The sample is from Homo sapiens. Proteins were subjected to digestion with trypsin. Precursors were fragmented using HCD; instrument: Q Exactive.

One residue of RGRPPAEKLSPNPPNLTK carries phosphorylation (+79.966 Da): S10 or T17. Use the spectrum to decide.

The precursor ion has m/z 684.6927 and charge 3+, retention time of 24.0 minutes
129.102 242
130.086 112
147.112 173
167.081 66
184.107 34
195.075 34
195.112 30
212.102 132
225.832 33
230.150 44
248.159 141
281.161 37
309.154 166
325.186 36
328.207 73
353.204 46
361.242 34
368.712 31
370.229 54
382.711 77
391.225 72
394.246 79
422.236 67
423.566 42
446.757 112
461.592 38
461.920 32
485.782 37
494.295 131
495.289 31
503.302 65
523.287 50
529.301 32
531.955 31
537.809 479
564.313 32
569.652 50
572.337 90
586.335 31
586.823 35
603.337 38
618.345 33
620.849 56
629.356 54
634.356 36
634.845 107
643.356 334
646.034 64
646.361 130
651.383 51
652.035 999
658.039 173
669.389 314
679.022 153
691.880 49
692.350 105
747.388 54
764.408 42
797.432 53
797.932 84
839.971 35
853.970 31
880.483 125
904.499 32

With the modification at S10, the peptide reads RGRPPAEKLS(ph)PNPPNLTK. Agreement with y(2) at 248.159, y(6) at 669.389 and y(8) at 880.483 is found for S10 but not for T17.

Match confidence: fairly high
Peak assignments: 652.035 -> p-H3PO4+++ | 537.809 -> b(10)-H3PO4++ | 643.356 -> b(12)-H3PO4++ | 669.389 -> y(6) | 129.102 -> y(1)-H2O | 147.112 -> y(1) | 309.154 -> int(PNP) | 679.022 -> p-NH3+++ | 248.159 -> y(2) | 212.102 -> int(PN) | 494.295 -> b(9)-H2O++ | 880.483 -> y(8) | 446.757 -> b(8)++ | 130.086 -> y(1)-NH3 | 692.350 -> b(12)++ | 572.337 -> y(5) | 797.932 -> b(15)-H3PO4++ isotope | 382.711 -> b(7)++ | 422.236 -> int(PPNL) | 503.302 -> b(9)++ | 370.229 -> b(3) | 747.388 -> b(7)-NH3 | 797.432 -> b(15)-H3PO4++ | 651.383 -> y(6)-H2O | 523.287 -> int(PPAEK) | 691.880 -> b(13)-H3PO4++ | 353.204 -> b(3)-NH3 | 230.150 -> y(2)-H2O | 764.408 -> b(7) | 325.186 -> int(PNL) | 184.107 -> int(PN-CO) | 361.242 -> y(3) | 618.345 -> b(6)-NH3 | 904.499 -> b(17)-H3PO4++ | 586.335 -> b(11)-H3PO4++ | 853.970 -> b(16)-H3PO4++ | 195.112 -> int(PP)